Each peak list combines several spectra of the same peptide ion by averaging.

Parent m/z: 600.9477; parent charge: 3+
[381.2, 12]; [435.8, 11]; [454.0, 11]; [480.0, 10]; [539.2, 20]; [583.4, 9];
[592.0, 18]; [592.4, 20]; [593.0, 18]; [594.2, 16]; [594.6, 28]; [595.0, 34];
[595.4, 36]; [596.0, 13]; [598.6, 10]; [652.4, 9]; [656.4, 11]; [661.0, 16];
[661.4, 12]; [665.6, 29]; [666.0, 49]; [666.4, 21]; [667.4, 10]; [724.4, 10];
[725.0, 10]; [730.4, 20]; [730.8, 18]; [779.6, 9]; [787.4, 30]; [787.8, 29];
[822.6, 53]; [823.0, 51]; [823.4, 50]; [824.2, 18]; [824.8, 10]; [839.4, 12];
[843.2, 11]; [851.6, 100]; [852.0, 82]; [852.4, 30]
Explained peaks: y15++ (851.6); y14++ (823.0); y11++ (666.0); y5 (595.4); y13++ (787.4); b10++ (539.2); y12++ (730.4); y10++ (592.4); y7 (839.4); y3 (381.2); b12++ (661.4); y6 (724.4)
Match: VGANEFSKEDEDVFSK (99%)
Monoisotopic mass: 1799.8214 Da | Intensity explained: 39%

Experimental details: The sample originates from Danio rerio. Peptide fragmentation: CID. Fragment tolerance: 0.5 m/z.